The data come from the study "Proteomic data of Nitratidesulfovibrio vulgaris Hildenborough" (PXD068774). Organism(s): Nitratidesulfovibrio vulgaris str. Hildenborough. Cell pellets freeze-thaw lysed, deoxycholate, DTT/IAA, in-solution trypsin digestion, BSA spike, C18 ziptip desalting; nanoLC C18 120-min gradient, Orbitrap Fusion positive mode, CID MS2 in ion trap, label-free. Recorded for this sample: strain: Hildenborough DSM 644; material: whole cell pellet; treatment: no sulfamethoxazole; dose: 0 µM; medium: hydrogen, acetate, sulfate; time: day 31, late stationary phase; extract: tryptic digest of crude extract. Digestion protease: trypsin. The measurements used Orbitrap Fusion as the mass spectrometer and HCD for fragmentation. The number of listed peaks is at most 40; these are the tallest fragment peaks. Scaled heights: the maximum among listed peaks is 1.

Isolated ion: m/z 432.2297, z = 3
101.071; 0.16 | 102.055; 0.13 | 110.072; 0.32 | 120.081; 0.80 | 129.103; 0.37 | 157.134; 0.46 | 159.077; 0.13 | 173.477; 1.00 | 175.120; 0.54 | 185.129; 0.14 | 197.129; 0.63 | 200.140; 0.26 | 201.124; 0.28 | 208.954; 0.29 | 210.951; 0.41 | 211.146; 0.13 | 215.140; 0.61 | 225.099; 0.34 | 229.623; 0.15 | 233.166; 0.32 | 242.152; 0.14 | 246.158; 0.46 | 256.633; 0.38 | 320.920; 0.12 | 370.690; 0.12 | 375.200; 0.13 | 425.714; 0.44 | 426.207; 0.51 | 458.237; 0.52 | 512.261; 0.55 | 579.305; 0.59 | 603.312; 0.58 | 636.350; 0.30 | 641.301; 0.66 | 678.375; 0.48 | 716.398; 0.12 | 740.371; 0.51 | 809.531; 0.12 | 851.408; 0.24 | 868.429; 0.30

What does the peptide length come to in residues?
A total of 11 residues.

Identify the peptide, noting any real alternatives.
ELALQVEHEAR [0.99]

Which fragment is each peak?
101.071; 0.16 [imm Q] | 102.055; 0.13 [a1] | 110.072; 0.32 [imm H] | 120.081; 0.80 [?] | 129.103; 0.37 [?] | 157.134; 0.46 [?] | 159.077; 0.13 [?] | 173.477; 1.00 [?] | 175.120; 0.54 [y1] | 185.129; 0.14 [?] | 197.129; 0.63 [?] | 200.140; 0.26 [?] | 201.124; 0.28 [?] | 208.954; 0.29 [?] | 210.951; 0.41 [?] | 211.146; 0.13 [?] | 215.140; 0.61 [a2] | 225.099; 0.34 [?] | 229.623; 0.15 [?] | 233.166; 0.32 [?] | 242.152; 0.14 [?] | 246.158; 0.46 [y2] | 256.633; 0.38 [y4++] | 320.920; 0.12 [?] | 370.690; 0.12 [y6++] | 375.200; 0.13 [y3] | 425.714; 0.44 [y7-H2O++] | 426.207; 0.51 [y7-NH3++] | 458.237; 0.52 [?] | 512.261; 0.55 [y4] | 579.305; 0.59 [?] | 603.312; 0.58 [?] | 636.350; 0.30 [?] | 641.301; 0.66 [y5] | 678.375; 0.48 [?] | 716.398; 0.12 [?] | 740.371; 0.51 [y6] | 809.531; 0.12 [?] | 851.408; 0.24 [y7-NH3] | 868.429; 0.30 [y7]

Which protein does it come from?
ATP-dependent RNA helicase, DEAD/DEAH box family (DVU_3088, Q726L8), residues 116 to 126.

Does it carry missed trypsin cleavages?
Zero missed sites.

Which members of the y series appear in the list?
y1, y2, y3, y4, y5, y6 and y7.